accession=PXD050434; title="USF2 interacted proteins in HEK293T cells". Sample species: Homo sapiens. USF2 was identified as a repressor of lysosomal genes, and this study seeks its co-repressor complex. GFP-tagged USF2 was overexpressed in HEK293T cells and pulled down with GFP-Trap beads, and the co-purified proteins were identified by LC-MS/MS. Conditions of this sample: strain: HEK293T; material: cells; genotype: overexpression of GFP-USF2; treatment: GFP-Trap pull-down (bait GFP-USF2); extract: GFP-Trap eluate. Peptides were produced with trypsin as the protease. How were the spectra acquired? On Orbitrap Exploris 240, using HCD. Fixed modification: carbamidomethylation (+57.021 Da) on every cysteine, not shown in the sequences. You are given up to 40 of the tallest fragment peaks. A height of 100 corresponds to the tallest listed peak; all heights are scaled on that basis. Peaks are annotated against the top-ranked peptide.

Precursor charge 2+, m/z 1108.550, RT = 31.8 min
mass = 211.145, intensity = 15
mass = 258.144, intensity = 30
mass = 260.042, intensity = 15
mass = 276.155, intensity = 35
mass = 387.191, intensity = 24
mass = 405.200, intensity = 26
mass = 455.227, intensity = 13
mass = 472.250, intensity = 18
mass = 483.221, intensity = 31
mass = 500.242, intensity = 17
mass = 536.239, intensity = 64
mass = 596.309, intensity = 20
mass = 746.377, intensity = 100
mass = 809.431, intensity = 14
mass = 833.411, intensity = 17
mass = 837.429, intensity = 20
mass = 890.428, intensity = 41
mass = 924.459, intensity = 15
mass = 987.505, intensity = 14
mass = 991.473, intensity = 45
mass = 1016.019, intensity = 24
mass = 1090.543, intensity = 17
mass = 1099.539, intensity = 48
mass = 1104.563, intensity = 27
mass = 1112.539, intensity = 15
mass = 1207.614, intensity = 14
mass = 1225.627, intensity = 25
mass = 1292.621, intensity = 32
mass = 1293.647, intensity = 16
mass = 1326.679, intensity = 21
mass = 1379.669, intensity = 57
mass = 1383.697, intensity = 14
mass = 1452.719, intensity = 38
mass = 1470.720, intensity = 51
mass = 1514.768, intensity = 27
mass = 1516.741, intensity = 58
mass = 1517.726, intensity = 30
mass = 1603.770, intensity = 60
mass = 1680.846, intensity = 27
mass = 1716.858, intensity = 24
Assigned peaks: 276.155: y2 | 746.377: y6 | 1516.741: y13 | 924.459: b8 | 1470.720: b13 | 258.144: y2-H2O | 1452.719: b13-H2O | 1099.539: p-H2O++
Interpretation: KDNQTLSHSLKM[Oxidation]ADQNLEK
Probability correct: 0.55
Precursor neutral mass: 2215.085 Da